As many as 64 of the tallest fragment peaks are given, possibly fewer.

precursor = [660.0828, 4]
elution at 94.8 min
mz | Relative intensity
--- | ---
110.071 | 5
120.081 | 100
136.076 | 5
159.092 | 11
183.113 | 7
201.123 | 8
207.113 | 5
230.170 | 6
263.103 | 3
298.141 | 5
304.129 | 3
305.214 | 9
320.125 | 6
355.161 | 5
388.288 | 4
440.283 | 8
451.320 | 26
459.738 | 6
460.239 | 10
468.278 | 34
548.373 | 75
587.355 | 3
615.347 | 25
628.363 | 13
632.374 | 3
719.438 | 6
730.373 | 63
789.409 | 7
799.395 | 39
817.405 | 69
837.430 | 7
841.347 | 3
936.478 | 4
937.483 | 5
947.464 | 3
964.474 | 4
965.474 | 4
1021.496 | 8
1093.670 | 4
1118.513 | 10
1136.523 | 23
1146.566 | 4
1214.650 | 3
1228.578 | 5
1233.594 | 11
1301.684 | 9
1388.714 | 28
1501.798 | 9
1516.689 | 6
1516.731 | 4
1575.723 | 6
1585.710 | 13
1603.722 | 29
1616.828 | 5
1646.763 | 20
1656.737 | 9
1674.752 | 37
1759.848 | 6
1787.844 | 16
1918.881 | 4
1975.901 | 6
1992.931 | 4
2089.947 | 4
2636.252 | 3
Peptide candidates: no confident match

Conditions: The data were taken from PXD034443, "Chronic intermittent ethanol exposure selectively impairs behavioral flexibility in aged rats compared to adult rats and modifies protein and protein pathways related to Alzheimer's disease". The analysed material came from Rattus norvegicus. Experimental condition: material: hippocampus; time: young adult (8 weeks old at start); tmt mix: ethanol gavage and water gavage rats; fraction: 10. Proteolytic enzyme: trypsin. Spectra were acquired on Q Exactive HF.